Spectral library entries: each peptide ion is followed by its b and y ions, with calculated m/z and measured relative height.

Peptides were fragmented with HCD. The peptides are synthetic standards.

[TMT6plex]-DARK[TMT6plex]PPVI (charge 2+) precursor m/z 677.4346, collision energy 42
BEGIN PEAKS
(231.17,5) (y2);
(328.22,11) (y3);
(345.20,22) (b1);
(416.23,6) (b2);
(425.28,52) (y4);
(465.30,16) (b4 2+);
(469.82,3) (y6 2+);
(505.34,100) (y7 2+);
(513.83,7) (b5 2+);
(562.35,6) (b6 2+);
(572.34,33) (b3);
(611.89,11) (b7 2+);
(782.53,8) (y5);
(1009.67,18) (y7)
END PEAKS

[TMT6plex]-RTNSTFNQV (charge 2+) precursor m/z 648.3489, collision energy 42
BEGIN PEAKS
(118.09,9) (y1);
(246.14,8) (y2);
(344.70,16) (b4 2+);
(360.19,7) (y3);
(386.27,16) (b1);
(395.22,47) (b5 2+);
(468.76,40) (b6 2+);
(487.32,4) (b2);
(525.78,100) (b7 2+);
(589.81,19) (b8 2+);
(601.36,8) (b3);
(688.39,7) (b4);
(789.44,27) (b5);
(936.51,19) (b6);
(1050.55,34) (b7)
END PEAKS

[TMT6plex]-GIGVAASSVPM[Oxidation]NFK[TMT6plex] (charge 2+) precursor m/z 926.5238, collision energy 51
BEGIN PEAKS
(287.19,93) (b1);
(376.28,20) (y1);
(400.28,43) (b2);
(457.30,100) (b3);
(523.34,10) (y2);
(556.37,64) (b4);
(627.40,49) (b5);
(637.39,5) (y3);
(698.44,24) (b6);
(785.47,13) (b7);
(872.50,4) (b8)
END PEAKS

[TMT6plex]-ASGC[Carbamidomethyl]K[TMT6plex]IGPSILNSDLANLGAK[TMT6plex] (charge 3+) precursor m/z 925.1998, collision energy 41
BEGIN PEAKS
(301.21,23) (b1);
(376.28,58) (y1);
(388.24,10) (b2);
(445.26,4) (b3);
(447.31,21) (y2);
(481.78,30) (b5 2+);
(504.33,83) (y3);
(538.32,24) (b6 2+);
(566.83,36) (b7 2+);
(605.29,11) (b4);
(615.36,7) (b8 2+);
(617.42,41) (y4);
(658.87,100) (b9 2+);
(715.42,37) (b10 2+);
(731.46,38) (y5);
(771.96,27) (b11 2+);
(802.50,34) (y6);
(828.98,26) (b12 2+);
(872.49,8) (b13 2+);
(915.58,27) (y7);
(930.01,73) (b14 2+);
(962.55,29) (b5);
(986.55,11) (b15 2+);
(1022.07,4) (b16 2+);
(1030.61,9) (y8);
(1075.63,18) (b6);
(1079.09,5) (b17 2+);
(1117.64,14) (y9);
(1132.65,14) (b7);
(1231.68,11) (y10);
(1316.74,8) (b9);
(1344.77,5) (y11);
(1429.82,7) (b10);
(1698.96,3) (y15)
END PEAKS

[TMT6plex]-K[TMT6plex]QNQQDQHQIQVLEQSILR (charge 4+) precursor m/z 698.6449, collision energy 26
BEGIN PEAKS
(175.12,5) (y1);
(288.20,3) (y2);
(401.29,2) (y3);
(415.27,1) (b3 2+);
(479.30,2) (b4 2+);
(488.32,6) (y4);
(489.27,13) (b8 3+);
(531.95,100) (b9 3+);
(543.32,3) (y9 2+);
(569.64,69) (y14 3+);
(599.86,2) (y10 2+);
(600.84,73) (b6 2+);
(612.33,79) (y15 3+);
(616.38,10) (y5);
(645.36,59) (b12 3+);
(664.87,14) (b7 2+);
(683.05,17) (b13 3+);
(726.07,12) (b14 3+);
(732.42,5) (y12 2+);
(733.40,27) (b8 2+);
(745.42,18) (y6);
(768.75,4) (b15 3+);
(796.45,12) (y13 2+);
(797.43,11) (b9 2+);
(797.76,2) (b16 3+);
(853.97,4) (b10 2+);
(858.50,23) (y7);
(918.00,2) (b11 2+);
(957.59,13) (b4);
(1085.65,16) (b5);
(1088.60,1) (b14 2+);
(1198.72,9) (y10);
(1326.77,2) (y11)
END PEAKS

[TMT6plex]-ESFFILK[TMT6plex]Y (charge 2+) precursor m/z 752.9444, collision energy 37
BEGIN PEAKS
(359.21,69) (b1);
(446.24,45) (b2);
(539.34,71) (y2);
(593.31,65) (b3);
(652.42,62) (y3);
(740.38,100) (b4);
(765.51,31) (y4);
(853.47,68) (b5);
(912.58,18) (y5);
(966.55,37) (b6);
(1059.64,9) (y6);
(1146.68,16) (y7)
END PEAKS

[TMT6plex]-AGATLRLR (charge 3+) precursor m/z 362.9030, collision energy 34
BEGIN PEAKS
(175.12,54) (y1);
(222.66,4) (y3 2+);
(279.20,7) (y4 2+);
(288.20,29) (y2);
(301.21,7) (b1);
(329.72,4) (y5 2+);
(358.23,50) (b2);
(365.24,14) (y6 2+);
(393.75,25) (y7 2+);
(400.25,28) (b6 2+);
(429.27,100) (b3);
(530.31,37) (b4);
(557.39,2) (y4);
(643.40,5) (b5);
(658.44,2) (y5);
(729.47,1) (y6);
(786.49,3) (y7)
END PEAKS

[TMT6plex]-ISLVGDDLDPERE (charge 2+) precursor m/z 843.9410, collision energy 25
BEGIN PEAKS
(304.16,4) (y2);
(343.25,10) (b1);
(430.29,3) (b2);
(530.26,100) (y4);
(543.37,5) (b3);
(642.44,6) (b4);
(645.28,1) (y5);
(758.37,14) (y6);
(770.41,5) (b12 2+);
(814.49,11) (b6);
(873.39,9) (y7);
(929.51,12) (b7);
(1045.44,3) (y9);
(1144.51,2) (y10);
(1157.63,46) (b9);
(1344.63,3) (y12)
END PEAKS

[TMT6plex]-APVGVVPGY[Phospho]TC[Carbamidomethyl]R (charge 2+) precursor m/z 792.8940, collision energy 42
BEGIN PEAKS
(175.12,30) (y1);
(301.21,100) (b1);
(335.15,11) (y2);
(398.26,11) (b2);
(436.20,7) (y3);
(497.33,9) (b3);
(554.35,27) (b4);
(653.42,27) (b5);
(752.49,12) (b6);
(833.30,22) (y6);
(932.37,4) (y7);
(1088.46,4) (y9);
(1284.58,2) (y11)
END PEAKS

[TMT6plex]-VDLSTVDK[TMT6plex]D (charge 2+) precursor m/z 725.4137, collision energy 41
BEGIN PEAKS
(329.24,24) (b1);
(444.27,100) (b2);
(491.30,56) (y2);
(557.35,19) (b3);
(606.33,19) (y3);
(644.38,24) (b4);
(705.40,11) (y4);
(745.43,23) (b5);
(806.45,9) (y5);
(844.50,8) (b6);
(893.48,14) (y6);
(959.52,33) (b7);
(1006.56,14) (y7);
(1121.59,9) (y8)
END PEAKS

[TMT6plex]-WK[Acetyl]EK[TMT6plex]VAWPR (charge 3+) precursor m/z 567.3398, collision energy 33
BEGIN PEAKS
(175.12,44) (y1);
(272.17,26) (y2);
(416.25,15) (b1);
(458.25,13) (y3);
(493.31,26) (y6 2+);
(529.29,12) (y4);
(536.83,35) (b4 2+);
(557.83,12) (y7 2+);
(586.36,53) (b2);
(621.88,100) (b6 2+);
(628.36,9) (y5);
(642.88,31) (y8 2+);
(714.92,48) (b7 2+)
END PEAKS

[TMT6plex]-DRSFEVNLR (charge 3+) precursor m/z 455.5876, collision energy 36
BEGIN PEAKS
(175.12,90) (y1);
(251.15,28) (b2 2+);
(288.20,14) (y2);
(294.67,7) (b3 2+);
(345.20,26) (b1);
(368.20,14) (b4 2+);
(402.25,45) (y3);
(432.72,81) (b5 2+);
(482.26,26) (b6 2+);
(501.31,70) (y4);
(510.78,32) (y8 2+);
(539.28,100) (b7 2+);
(595.82,15) (b8 2+);
(630.36,56) (y5);
(777.43,24) (y6);
(864.44,47) (b5);
(963.51,5) (b6);
(1077.55,11) (b7)
END PEAKS

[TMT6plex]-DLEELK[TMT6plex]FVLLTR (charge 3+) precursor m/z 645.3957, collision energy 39
BEGIN PEAKS
(175.12,100) (y1);
(276.17,11) (y2);
(345.20,44) (b1);
(389.25,8) (y3);
(458.28,18) (b2);
(502.33,16) (y4);
(553.37,5) (y7 2+);
(587.32,28) (b3);
(593.86,67) (b6 2+);
(601.40,13) (y5);
(609.91,25) (y8 2+);
(667.39,76) (b7 2+);
(674.43,17) (y9 2+);
(716.37,39) (b4);
(716.93,82) (b8 2+);
(738.95,13) (y10 2+);
(748.47,20) (y6);
(773.47,59) (b9 2+);
(795.50,35) (y11 2+);
(829.45,19) (b5);
(830.01,15) (b10 2+);
(880.53,31) (b11 2+);
(1105.73,5) (y7);
(1432.85,9) (b8)
END PEAKS

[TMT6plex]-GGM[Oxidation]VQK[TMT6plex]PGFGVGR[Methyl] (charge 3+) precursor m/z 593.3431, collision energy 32
BEGIN PEAKS
(189.13,35) (y1);
(246.16,3) (y2);
(287.19,6) (b1);
(344.21,4) (b2);
(352.20,5) (y7 2+);
(402.25,8) (y4);
(491.25,7) (b3);
(530.83,16) (y8 2+);
(538.32,100) (b6 2+);
(549.31,13) (y5);
(586.85,10) (b7 2+);
(590.32,8) (b4);
(594.86,18) (y9 2+);
(606.34,7) (y6);
(615.36,6) (b8 2+);
(644.39,13) (y10 2+);
(688.89,5) (b9 2+);
(703.39,60) (y7);
(717.40,9) (b10 2+);
(717.91,8) (y11 2+);
(718.38,5) (b5);
(766.94,10) (b11 2+);
(795.45,16) (b12 2+)
END PEAKS